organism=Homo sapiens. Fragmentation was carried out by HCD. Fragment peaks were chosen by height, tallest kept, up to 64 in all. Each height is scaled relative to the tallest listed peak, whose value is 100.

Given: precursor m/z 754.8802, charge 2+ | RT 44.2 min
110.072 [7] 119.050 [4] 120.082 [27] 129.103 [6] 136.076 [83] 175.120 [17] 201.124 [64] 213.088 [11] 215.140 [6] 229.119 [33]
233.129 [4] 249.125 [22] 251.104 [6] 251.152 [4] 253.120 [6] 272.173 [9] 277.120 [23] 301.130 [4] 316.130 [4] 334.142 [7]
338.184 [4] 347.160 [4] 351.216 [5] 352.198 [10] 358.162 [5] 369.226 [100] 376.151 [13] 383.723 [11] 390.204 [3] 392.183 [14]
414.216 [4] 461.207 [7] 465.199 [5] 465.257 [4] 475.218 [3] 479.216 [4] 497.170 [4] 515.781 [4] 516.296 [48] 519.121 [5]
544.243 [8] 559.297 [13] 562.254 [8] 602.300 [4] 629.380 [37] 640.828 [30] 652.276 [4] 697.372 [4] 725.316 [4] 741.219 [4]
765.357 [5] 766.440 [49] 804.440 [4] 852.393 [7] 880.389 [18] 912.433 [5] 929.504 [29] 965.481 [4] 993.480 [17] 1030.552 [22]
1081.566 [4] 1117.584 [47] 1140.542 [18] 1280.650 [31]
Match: DIYSTYHLFPPR (confidence 0.99)
PTMs: none
Formula: C72H101N17O19
Explained intensity: 82%
Source protein: m7GpppX diphosphatase (DCPS, Q96C86)
Peaks accounted for: imm(H) (110.072) | imm(F) (120.082) | imm(Y) (136.076) | y1 (175.120) | a2 (201.124) | b2 (229.119) | internal YS (251.104) | internal HL (251.152) | y2 (272.173) | internal YH (301.130) | y3-H2O (351.216) | y3-NH3 (352.198) | y3 (369.226) | y6²⁺ (383.723) | b3 (392.183) | internal YHL (414.216) | b4-H2O (461.207) | y7²⁺ (465.257) | b4 (479.216) | y8²⁺ (515.781) | y4 (516.296) | y9²⁺ (559.297) | b5-H2O (562.254) | y5 (629.380) | y10²⁺ (640.828) | y11²⁺ (697.372) | b6-H2O (725.316) | y6 (766.440) | a7 (852.393) | b7 (880.389) | y7 (929.504) | a8 (965.481) | b8 (993.480) | y8 (1030.552) | y9 (1117.584) | b9 (1140.542) | y10 (1280.650)